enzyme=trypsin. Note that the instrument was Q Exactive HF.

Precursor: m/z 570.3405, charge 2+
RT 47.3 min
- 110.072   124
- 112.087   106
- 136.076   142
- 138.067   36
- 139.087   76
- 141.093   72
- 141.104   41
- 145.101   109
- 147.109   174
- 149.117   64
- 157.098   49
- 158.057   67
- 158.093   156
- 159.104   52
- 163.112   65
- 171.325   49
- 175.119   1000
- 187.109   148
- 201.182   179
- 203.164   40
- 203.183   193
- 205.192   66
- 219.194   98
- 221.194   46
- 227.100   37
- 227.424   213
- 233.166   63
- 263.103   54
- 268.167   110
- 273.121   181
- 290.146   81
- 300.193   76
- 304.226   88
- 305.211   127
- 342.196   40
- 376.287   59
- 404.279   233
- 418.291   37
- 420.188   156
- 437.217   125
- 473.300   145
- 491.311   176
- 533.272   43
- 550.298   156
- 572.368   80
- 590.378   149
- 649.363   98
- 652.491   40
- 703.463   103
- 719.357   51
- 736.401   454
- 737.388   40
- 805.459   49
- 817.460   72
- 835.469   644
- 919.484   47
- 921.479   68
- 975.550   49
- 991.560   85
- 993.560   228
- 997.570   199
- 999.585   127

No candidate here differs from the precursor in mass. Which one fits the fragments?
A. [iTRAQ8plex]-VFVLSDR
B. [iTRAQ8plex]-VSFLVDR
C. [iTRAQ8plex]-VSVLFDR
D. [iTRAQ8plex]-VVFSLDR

C, namely [iTRAQ8plex]-VSVLFDR. Matching the b and y ions to the spectrum gives 4 for A, 6 for B, 10 for C and 4 for D.

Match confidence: 99%
Matched peaks: y1 (175.119); y2 (290.146); y3 (437.217); y4 (550.298); y5 (649.363); y6 (736.401); b1 (404.279); b2 (491.311); b3 (590.378); b4 (703.463); y1-NH3 (158.093); y2-NH3 (273.121); y3-NH3 (420.188); y4-NH3 (533.272); b2-H2O (473.300); b3-H2O (572.368); a1 (376.287); int. SV (187.109); int. FD (263.103); int. SVL (300.193); immonium R-NH3 (112.087); whole tag (305.211)